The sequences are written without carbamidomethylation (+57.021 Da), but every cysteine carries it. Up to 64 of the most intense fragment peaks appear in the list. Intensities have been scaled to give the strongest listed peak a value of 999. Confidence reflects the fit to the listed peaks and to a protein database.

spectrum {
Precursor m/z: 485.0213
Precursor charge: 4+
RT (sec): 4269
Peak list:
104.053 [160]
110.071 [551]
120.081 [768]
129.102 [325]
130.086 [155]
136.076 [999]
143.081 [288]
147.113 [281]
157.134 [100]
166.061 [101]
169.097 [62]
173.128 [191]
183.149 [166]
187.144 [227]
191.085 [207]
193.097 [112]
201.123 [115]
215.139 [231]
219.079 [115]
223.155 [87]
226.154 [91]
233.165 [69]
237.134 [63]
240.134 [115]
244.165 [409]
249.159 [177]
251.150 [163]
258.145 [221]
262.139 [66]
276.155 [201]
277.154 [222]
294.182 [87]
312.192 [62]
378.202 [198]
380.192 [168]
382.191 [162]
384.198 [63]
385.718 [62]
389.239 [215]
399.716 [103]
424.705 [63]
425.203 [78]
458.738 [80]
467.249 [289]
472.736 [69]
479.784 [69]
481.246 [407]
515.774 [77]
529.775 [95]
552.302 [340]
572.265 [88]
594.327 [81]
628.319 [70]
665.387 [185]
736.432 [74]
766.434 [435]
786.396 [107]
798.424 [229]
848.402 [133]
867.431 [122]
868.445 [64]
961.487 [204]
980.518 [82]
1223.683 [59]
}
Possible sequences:
- KHSQFIGYPITLYLEK (0.50)
- KHSQFLGYPITLYLEK (0.50)
Assigned peaks (best match): 136.076 immonium Y | 120.081 immonium F | 110.071 immonium H | 766.434 y6 | 481.246 b4 | 552.302 y4 | 129.102 y1-H2O | 147.113 y1 | 215.139 internal IT | 798.424 b7 | 187.144 internal IT-CO | 277.154 internal LY | 258.145 y2-H2O | 389.239 y3 | 961.487 b8 | 276.155 y2 | 378.202 internal TLY | 665.387 y5 | 249.159 internal LY-CO | 130.086 y1-NH3 | 399.716 b7²⁺ | 529.775 b9²⁺ | 294.182 internal PIT-H2O | 628.319 b5 | 479.784 y8-H2O²⁺ | 472.736 b8-NH3²⁺ | 312.192 internal PIT

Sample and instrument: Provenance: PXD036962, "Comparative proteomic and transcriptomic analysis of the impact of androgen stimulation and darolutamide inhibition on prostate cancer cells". In terms of species, the sample is from Homo sapiens. The sample: strain: VCaP; material: prostate cancer cell line. Peptides were produced with trypsin as the protease. Spectra were acquired by HCD fragmentation; the instrument was Q Exactive Plus.